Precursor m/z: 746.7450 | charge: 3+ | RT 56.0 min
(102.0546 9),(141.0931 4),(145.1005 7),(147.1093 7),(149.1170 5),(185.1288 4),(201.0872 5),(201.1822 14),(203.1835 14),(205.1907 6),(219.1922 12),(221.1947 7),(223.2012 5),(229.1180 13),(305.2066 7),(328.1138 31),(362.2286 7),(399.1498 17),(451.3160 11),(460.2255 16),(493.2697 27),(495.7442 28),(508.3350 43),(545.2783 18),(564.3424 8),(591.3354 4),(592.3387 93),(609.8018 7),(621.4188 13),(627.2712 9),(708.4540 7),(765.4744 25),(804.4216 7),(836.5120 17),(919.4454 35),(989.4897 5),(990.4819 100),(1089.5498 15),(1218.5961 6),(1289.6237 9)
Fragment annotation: b_7 = 990.4819, b_3 = 592.3387, y_2 = 508.3350, b_6 = 919.4454, int(PDD) = 328.1138, b_2 = 493.2697, y_5 = 765.4744, y_6 = 836.5120, int(PDDA) = 399.1498, b_8 = 1089.5498, y_3 = 621.4188, int(VE) = 229.1180, y_1 = 451.3160, b_10 = 1289.6237, Imm-E = 102.0546, a_3 = 564.3424, y_4 = 708.4540, b_1 = 362.2286, b_5 = 804.4216, b_9 = 1218.5961, int(EA) = 201.0872, int(AL) = 185.1288
Top hit: (+304.21)-GMVPDDAVEALAGSLGK(+304.21) [very high]
PTMs: an iTRAQ 8-plex tag on the N-terminus and an iTRAQ 8-plex tag on K17; Precursor mass error: -2.5 ppm; Matched intensity: 74%; Backbone bonds with an ion: 15 of 16; Measured neutral mass: 2237.213 Da; Stretches of unproven order: P4-D5

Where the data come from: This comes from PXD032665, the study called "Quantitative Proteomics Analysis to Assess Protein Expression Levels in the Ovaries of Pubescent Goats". The sample comes from Capra hircus. Digestion enzyme: trypsin. Mass spectrometer used: Q Exactive HF.